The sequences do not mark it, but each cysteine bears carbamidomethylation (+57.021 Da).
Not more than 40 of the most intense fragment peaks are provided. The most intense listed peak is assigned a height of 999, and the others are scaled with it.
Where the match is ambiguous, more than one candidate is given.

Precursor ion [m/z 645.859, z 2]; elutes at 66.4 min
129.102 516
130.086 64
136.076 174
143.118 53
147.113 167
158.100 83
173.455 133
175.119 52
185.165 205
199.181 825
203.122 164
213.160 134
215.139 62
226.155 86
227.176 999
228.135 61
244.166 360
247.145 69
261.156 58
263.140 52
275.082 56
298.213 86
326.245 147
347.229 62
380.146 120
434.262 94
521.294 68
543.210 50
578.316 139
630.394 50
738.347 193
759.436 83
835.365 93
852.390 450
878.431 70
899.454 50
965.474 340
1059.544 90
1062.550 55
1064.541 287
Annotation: 147.113: y1 +K, 347.229: y3 +SL, 434.262: y4 +S, 521.294: y5 +S, 578.316: y6 +G, 738.347: y7 +C, 852.390: y8 +N, 965.474: y9 +I, 1064.541: y10 +V, 227.176: b2 +IL, 326.245: b3 +V, 129.102: y1-H2O, 130.086: y1-NH3, 835.365: y8-NH3, 199.181: a2, 185.165: LV-CO internal, 213.160: LV internal, 228.135: IN internal, 275.082: NC internal
Putative IDs: {"ILVINCGSSSLK": "near certain"}
Chemical formula: C55H99N15O18S | Bonds covered: 9 of 11 | Protein: Acetate kinase (ackA, Q8RED7) | Location: 3-14 | Neutral mass: 1289.703 Da

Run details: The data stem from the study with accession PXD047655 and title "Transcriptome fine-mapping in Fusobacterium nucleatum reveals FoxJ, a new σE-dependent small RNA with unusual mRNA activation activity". The sample was sourced from Fusobacterium nucleatum subsp. nucleatum ATCC 23726. The study maps transcript 5' and 3' ends in Fusobacterium nucleatum and characterises FoxJ, a sigma E-dependent small RNA. Proteomics compared cells overexpressing FoxJ from a plasmid with empty-plasmid controls, by analysis of an excised SDS gel band and by label-free total proteome analysis. Peptides were generated by digestion with trypsin. Spectra were recorded on Orbitrap Fusion using HCD fragmentation.